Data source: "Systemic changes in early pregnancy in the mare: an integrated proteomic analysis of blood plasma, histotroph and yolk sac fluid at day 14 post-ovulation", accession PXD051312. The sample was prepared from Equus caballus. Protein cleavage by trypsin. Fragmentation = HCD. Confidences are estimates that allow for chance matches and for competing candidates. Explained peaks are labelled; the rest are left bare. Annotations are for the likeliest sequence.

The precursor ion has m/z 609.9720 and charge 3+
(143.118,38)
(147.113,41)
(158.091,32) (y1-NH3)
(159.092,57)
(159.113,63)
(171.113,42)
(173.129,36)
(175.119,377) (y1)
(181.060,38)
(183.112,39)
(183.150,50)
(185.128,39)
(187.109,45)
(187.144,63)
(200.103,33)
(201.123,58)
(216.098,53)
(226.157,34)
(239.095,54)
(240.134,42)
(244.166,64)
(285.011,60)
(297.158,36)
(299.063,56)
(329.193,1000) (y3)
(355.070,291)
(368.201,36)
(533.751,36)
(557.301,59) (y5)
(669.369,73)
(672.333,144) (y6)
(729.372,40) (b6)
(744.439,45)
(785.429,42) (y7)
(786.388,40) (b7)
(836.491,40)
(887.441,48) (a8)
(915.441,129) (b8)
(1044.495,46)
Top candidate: MDLRVNGEQLDLDPGR
Estimated probability: 99%
Formula: C75H126N24O27S | Intensity explained: 54% | Protein: Epithelial cell adhesion molecule (EPCAM, F6R6Z6) | Position in protein: 228-243 | Organism: Equus caballus | Precursor neutral mass: 1826.894 Da